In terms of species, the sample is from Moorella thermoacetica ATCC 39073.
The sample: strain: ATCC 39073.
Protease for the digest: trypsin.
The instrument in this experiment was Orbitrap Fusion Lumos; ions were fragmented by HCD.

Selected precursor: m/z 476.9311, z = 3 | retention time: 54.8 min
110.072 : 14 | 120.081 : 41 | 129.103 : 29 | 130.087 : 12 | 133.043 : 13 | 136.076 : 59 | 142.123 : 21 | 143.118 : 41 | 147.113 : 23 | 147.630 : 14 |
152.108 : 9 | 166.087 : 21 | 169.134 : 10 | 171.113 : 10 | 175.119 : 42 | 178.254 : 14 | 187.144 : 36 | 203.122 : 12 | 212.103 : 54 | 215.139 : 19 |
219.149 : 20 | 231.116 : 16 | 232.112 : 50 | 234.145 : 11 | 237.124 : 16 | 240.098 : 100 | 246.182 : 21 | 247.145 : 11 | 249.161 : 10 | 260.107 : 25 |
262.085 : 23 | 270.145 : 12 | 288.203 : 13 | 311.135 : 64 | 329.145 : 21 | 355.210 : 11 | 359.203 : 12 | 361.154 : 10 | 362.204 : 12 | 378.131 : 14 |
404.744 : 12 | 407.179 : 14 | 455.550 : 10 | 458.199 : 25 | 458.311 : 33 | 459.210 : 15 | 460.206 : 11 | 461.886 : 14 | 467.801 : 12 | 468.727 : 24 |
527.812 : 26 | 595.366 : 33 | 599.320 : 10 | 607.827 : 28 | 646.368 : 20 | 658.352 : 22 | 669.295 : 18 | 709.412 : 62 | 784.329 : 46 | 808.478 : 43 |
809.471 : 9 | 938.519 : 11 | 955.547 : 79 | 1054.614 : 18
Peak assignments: 110.072 (immonium H); 120.081 (immonium F); 133.043 (immonium C(cam)); 175.119 (y1+); 187.144 (a2+); 215.139 (b2+); 288.203 (y2+); 355.210 (y6++); 361.154 (int(TC[+57.0215]V)); 404.744 (y7++); 458.311 (y4+); 527.812 (y9++); 595.366 (y5+); 599.320 (y10-NH3++); 607.827 (y10++); 658.352 (y11++); 709.412 (y6+); 808.478 (y7+); 938.519 (y8-NH3+); 955.547 (y8+); 1054.614 (y9+)
Best hit: LTC[+57.0215]VFVNHGLLR
Est. probability: 0.99
Chemical formula: C64H105N19O16S
Calculated mass: 1427.7707 Da
Bonds covered: 10 of 11
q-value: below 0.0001
Order not fixed by the main ion series: G9-L10